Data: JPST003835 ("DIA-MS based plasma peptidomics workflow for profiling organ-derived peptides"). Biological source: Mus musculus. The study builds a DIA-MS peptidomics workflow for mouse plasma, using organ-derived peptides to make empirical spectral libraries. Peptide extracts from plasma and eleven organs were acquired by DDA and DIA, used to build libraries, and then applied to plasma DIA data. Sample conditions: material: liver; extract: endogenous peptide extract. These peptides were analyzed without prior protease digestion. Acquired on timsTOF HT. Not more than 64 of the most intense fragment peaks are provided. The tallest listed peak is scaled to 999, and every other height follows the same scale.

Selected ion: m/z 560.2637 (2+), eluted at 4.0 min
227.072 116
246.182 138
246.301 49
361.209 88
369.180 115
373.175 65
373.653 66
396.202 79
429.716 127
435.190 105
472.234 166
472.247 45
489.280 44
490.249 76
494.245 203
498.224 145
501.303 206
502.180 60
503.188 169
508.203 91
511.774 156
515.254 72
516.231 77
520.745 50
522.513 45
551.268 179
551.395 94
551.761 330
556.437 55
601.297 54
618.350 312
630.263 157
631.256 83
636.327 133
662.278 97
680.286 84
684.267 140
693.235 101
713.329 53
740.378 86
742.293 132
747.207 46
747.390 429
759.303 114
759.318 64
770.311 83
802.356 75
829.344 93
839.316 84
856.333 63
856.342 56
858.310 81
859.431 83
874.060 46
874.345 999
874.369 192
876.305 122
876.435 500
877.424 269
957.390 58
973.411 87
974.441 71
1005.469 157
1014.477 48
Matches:
- DQEEKEDVK (firm)
PTMs: none
Molecular formula: C45H74N12O21
Mass error: +3.3 ppm
Backbone bonds with an ion: 7 of 8
Protein: ATP synthase peripheral stalk subunit d, mitochondrial (Atp5pd, Q9DCX2)
Protein's organism: Mus musculus
Precursor neutral mass: 1118.513 Da
Residues the ladder does not order: D1-Q2
Assignments:
227.072 116 unknown
246.182 138 y2
246.301 49 unknown
361.209 88 y3
369.180 115 unknown
373.175 65 internal-KED
373.653 66 unknown
396.202 79 unknown
429.716 127 y7-H2O²⁺
435.190 105 unknown
472.234 166 unknown
472.247 45 unknown
489.280 44 unknown
490.249 76 y4
494.245 203 unknown
498.224 145 unknown
501.303 206 unknown
502.180 60 b4
503.188 169 unknown
508.203 91 unknown
511.774 156 unknown
515.254 72 unknown
516.231 77 internal-EEKE
520.745 50 unknown
522.513 45 unknown
551.268 179 unknown
551.395 94 unknown
551.761 330 unknown
556.437 55 unknown
601.297 54 unknown
618.350 312 y5
630.263 157 unknown
631.256 83 unknown
636.327 133 unknown
662.278 97 unknown
680.286 84 unknown
684.267 140 unknown
693.235 101 unknown
713.329 53 unknown
740.378 86 unknown
742.293 132 b6-NH3
747.207 46 unknown
747.390 429 y6
759.303 114 unknown
759.318 64 b6
770.311 83 unknown
802.356 75 unknown
829.344 93 unknown
839.316 84 unknown
856.333 63 b7-H2O
856.342 56 unknown
858.310 81 unknown
859.431 83 unknown
874.060 46 unknown
874.345 999 b7
874.369 192 unknown
876.305 122 unknown
876.435 500 y7
877.424 269 unknown
957.390 58 unknown
973.411 87 b8
974.441 71 unknown
1005.469 157 unknown
1014.477 48 unknown